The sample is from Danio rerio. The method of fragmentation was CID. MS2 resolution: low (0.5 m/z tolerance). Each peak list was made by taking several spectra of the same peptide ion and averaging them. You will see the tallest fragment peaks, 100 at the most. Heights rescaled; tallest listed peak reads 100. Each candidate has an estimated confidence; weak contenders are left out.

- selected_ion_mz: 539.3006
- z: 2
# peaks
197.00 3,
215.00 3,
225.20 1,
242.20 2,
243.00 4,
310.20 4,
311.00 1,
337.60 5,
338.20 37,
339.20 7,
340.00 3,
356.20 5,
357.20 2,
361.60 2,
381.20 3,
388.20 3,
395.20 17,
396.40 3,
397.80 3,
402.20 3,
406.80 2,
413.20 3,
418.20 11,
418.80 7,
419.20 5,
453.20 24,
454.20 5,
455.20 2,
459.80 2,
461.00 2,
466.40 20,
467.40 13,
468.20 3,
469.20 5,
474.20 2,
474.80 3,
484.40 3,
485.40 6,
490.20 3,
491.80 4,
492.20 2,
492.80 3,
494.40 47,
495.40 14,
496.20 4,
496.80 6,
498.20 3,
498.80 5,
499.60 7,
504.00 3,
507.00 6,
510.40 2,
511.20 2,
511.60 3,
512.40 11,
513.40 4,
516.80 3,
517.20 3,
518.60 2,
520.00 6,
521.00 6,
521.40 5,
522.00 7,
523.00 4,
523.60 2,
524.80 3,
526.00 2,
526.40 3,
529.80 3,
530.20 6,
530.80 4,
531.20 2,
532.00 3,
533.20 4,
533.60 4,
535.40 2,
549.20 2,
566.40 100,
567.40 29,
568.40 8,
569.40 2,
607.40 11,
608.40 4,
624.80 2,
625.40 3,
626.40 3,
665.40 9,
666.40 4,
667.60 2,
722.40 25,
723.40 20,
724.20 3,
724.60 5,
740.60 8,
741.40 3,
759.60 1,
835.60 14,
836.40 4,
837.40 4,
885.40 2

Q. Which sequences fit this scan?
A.
- ELIGVLDYR, near certain, 99%

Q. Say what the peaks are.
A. b2-H2O (225.20), y2 (338.20), b3 (356.20), b4-H2O (395.20), b4-H2O M+1 (396.40), b4 (413.20), y7^2 (418.20), y3 (453.20), y3 M+1 (454.20), b5-H2O (494.40), b5-H2O M+1 (495.40), b5 (512.40), b5 M+1 (513.40), y4 (566.40), y4 M+1 (567.40), b6-H2O (607.40), b6-H2O M+1 (608.40), b6 (625.40), y5 (665.40), y5 M+1 (666.40), y6 (722.40), y7 (835.60), y7 M+1 (836.40)

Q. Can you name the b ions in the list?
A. b3, b4, b5 and b6.

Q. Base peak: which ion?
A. m/z 566.40 is identified as y4, representing the last 4 residues (LDYR), charge 1+.

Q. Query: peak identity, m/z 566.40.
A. m/z 566.40 = y4; the last 4 residues (LDYR), charge 1+.